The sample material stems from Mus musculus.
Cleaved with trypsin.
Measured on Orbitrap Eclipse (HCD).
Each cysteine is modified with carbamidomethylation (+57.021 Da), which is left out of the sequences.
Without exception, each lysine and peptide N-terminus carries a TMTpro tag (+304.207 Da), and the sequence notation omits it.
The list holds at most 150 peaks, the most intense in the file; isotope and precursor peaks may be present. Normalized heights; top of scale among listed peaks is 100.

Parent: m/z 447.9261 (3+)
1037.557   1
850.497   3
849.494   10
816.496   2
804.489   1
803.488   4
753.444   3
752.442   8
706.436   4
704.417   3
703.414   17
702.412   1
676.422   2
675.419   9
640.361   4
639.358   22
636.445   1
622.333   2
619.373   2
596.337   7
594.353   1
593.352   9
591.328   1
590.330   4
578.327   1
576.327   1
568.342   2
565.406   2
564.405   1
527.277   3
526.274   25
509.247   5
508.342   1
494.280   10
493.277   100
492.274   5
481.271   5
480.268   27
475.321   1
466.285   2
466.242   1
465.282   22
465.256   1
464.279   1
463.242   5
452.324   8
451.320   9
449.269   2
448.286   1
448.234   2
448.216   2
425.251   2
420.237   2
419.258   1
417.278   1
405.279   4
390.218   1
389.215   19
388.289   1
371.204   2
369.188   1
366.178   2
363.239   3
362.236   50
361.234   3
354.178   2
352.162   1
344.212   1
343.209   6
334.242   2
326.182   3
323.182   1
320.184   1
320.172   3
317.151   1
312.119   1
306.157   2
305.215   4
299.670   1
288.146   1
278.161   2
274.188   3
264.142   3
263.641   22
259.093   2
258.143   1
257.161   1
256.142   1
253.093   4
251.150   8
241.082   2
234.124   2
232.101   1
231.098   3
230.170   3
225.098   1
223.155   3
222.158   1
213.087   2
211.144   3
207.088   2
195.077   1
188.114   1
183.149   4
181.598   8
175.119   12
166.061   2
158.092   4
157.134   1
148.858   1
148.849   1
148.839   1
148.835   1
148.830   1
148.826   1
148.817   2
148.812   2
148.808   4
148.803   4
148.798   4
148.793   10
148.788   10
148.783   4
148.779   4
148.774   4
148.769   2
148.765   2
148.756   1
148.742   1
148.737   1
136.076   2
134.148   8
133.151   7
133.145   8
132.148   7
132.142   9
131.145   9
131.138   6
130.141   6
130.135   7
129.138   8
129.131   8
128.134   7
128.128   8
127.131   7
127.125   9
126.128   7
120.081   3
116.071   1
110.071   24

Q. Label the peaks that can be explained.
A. y1 175.12; y2 274.19; y3 389.22; y4 526.27; y4 2+ 263.64; y5 639.36; y5 2+ 320.18; y6 752.44; y7 849.49; y7 2+ 425.25; b1 362.24; b2 493.28; b3 590.33; b4 703.41; b5 816.50; y1-NH3 158.09; y2-NH3 257.16; y3-H2O 371.20; y4-NH3 509.25; y5-NH3 622.33; a1 334.24; a2 465.28; a4 675.42; internal-PL-CO 183.15; internal-PL 211.14; internal-LH-CO 223.16; internal-HS(fo)-CO 225.10; internal-LH 251.15; internal-HS(fo) 253.09; internal-HS(fo)V 352.16; internal-LHS(fo) 366.18; H immonium 110.07; intact tag 305.22; reporter 126.13; reporter 127.13; reporter 127.13; reporter 128.13; reporter 128.13; reporter 129.13; reporter 129.14; reporter 130.14; reporter 130.14; reporter 131.14; reporter 131.15; reporter 132.14; reporter 132.15; reporter 133.15; reporter 133.15; reporter 134.15; y4 2+ isotope 264.14; b1 isotope 363.24; y3 isotope 390.22; a2 isotope 466.29; b2 isotope 494.28; y4 isotope 527.28; b3 isotope 591.33; y5 isotope 640.36; a4 isotope 676.42; b4 isotope 704.42; y6 isotope 753.44; y7 isotope 850.50

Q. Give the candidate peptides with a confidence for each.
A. GMPLLHS(fo)VR [0.90]

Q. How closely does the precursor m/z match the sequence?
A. With a calculated m/z of 447.9259, the error comes to +0.4 ppm.

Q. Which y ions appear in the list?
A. y1, y2, y3, y4, y5, y6 and y7.

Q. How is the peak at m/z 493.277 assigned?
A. m/z 493.277 is b2: the first 2 residues (GM), charge 1+.

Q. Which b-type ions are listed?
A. b1, b2, b3, b4 and b5.